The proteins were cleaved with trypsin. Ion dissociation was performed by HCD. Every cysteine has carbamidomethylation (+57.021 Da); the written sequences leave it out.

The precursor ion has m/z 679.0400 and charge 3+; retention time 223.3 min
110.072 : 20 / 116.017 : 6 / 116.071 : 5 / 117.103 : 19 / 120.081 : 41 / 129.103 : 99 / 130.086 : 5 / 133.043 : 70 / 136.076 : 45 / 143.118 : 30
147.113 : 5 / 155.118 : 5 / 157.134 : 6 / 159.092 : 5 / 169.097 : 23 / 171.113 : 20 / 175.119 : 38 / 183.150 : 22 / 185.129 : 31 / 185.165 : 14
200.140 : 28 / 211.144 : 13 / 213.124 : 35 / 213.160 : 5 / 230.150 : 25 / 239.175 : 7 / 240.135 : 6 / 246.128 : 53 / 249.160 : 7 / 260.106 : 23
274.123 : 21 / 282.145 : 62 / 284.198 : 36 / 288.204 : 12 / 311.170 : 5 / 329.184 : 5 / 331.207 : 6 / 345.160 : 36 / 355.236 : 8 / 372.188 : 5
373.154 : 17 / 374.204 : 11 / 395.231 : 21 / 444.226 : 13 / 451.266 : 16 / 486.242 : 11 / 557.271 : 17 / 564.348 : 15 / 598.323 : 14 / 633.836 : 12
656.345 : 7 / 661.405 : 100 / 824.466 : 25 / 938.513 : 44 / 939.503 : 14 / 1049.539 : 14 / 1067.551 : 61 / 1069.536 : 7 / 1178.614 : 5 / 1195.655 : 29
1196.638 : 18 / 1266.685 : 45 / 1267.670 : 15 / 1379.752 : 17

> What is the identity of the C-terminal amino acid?
Residue: arginine (R).

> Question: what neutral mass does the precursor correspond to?
Applying (m/z − 1.00728) × 3 yields 2034.098 Da.

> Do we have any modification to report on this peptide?
Yes - acetylation on the N-terminus.

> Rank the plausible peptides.
[+42.0106]-AVCIAVIAKENYPLYIR
ID confidence: 99%
Alternatives: none

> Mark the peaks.
mz,ion
133.04,Imm-C(cam)
136.08,Imm-Y
143.12,int. AV-CO
171.11,int. AV
175.12,y1
183.15,int. PL-CO
185.13,a2
185.17,int. VI-CO
200.14,int. AK
211.14,int. PL
213.12,b2
213.16,int. VI
246.13,int. CI-CO
260.11,int. VC
274.12,int. CI
284.20,int. IAV
288.20,y2
311.17,int. AKE-H2O
329.18,int. AKE
331.21,y5^2+
345.16,a3
355.24,int. AVIA
372.19,int. KEN
373.15,b3
374.20,int. YPL
444.23,int. VCIA
451.27,y3
486.24,b4
557.27,b5
564.35,y4
598.32,y9^2+
633.84,y10^2+
656.35,b6
661.41,y5
824.47,y6
938.51,y7
1049.54,y8-H2O
1067.55,y8
1178.61,y9-NH3
1195.66,y9
1266.69,y10
1379.75,y11